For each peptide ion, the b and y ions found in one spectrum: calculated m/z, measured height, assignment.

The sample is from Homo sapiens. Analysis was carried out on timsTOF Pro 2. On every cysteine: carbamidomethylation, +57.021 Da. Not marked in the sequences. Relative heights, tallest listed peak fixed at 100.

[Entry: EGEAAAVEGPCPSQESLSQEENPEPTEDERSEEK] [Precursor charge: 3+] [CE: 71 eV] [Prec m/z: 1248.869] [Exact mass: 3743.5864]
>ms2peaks
{1712.7432, 27.5}(b17) {1644.2101, 87.5}(y29²⁺) {1608.6915, 39.2}(y28²⁺) {1559.6820, 31.7}(y13) {1559.1573, 50.8}(y27²⁺)
{1494.6360, 65.0}(y26²⁺) {1466.1252, 58.3}(y25²⁺) {1445.6390, 15.0}(y12) {1348.5863, 16.7}(y11) {1337.5835, 60.8}(y23²⁺)
{1255.5260, 45.0}(b13) {1245.5411, 16.7}(y21²⁺) {1219.5437, 60.8}(y10) {1181.5118, 50.0}(y20²⁺) {1122.4910, 33.3}(y9)
{1071.4412, 42.5}(b11) {1021.4432, 29.2}(y8) {1016.9326, 29.2}(y17²⁺) {892.4006, 31.7}(y7) {844.8659, 50.0}(y14²⁺)
{814.3577, 40.0}(b9) {780.3446, 40.8}(y13²⁺) {777.3737, 40.8}(y6) {757.3363, 58.3}(b8) {723.3232, 73.3}(y12²⁺)
{674.7968, 45.0}(y11²⁺) {648.3311, 39.2}(y5) {628.2937, 100.0}(b7) {610.2755, 46.7}(y10²⁺) {529.2253, 84.2}(b6)
{511.2253, 58.3}(y8²⁺) {492.2300, 87.5}(y4) {458.1881, 44.2}(b5) {405.1980, 45.8}(y3) {387.1510, 59.2}(b4)
{316.1139, 57.5}(b3) {276.1554, 36.7}(y2) {187.0713, 85.0}(b2)
$$$$

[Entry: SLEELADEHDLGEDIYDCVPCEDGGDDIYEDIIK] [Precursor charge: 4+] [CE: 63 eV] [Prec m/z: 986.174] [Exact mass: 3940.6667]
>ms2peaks
{1738.7477, 25.1}(y15) {1685.6979, 10.9}(y29²⁺) {1666.7443, 12.0}(b15) {1641.6948, 29.2}(y14) {1553.6602, 25.1}(b14)
{1525.0953, 18.3}(b27²⁺) {1481.6642, 13.1}(y13) {1438.6333, 18.9}(b13) {1352.6216, 52.0}(y12) {1309.5907, 5.7}(b12)
{1252.5692, 37.1}(b11) {1237.5947, 21.1}(y11) {1180.5732, 27.4}(y10) {1139.4851, 21.7}(b10) {1123.5518, 36.0}(y9)
{1102.4705, 11.4}(b19²⁺) {1056.9404, 29.7}(y18²⁺) {1052.9363, 29.7}(b18²⁺) {1024.4581, 6.3}(b9) {1008.5248, 42.8}(y8)
{999.4270, 10.9}(y17²⁺) {972.9209, 21.7}(b17²⁺) {919.4117, 19.4}(y16²⁺) {915.4074, 14.3}(b16²⁺) {893.4979, 36.6}(y7)
{887.3993, 14.9}(b8) {869.8774, 100.0}(y15²⁺) {833.8758, 32.0}(b15²⁺) {780.4138, 33.7}(y6) {777.3337, 60.0}(b14²⁺)
{758.3567, 59.4}(b7) {741.3358, 38.9}(y13²⁺) {655.2990, 60.0}(b12²⁺) {643.3297, 28.6}(b6) {617.3505, 60.0}(y5)
{572.2926, 32.6}(b5) {488.3079, 52.6}(y4) {459.2086, 20.6}(b4) {373.2809, 11.4}(y3) {330.1660, 25.7}(b3)
{260.1969, 33.2}(y2) {201.1234, 34.3}(b2)
$$$$

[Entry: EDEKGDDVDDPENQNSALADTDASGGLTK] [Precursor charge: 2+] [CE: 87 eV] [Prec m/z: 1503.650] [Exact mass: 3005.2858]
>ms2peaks
{1888.8883, 73.7}(y19) {1662.7930, 45.0}(y17) {1420.6914, 12.5}(y15) {1118.4120, 72.5}(b10) {1035.4952, 58.7}(y11)
{1003.3851, 77.5}(b9) {964.4582, 18.8}(y10) {888.3582, 28.8}(b8) {789.2897, 96.2}(b7) {748.3835, 43.8}(y8)
{674.2628, 71.2}(b6) {633.3566, 55.0}(y7) {562.3195, 61.2}(y6) {502.2144, 55.0}(b4) {475.2875, 95.0}(y5)
{418.2660, 40.0}(y4) {374.1194, 100.0}(b3)
$$$$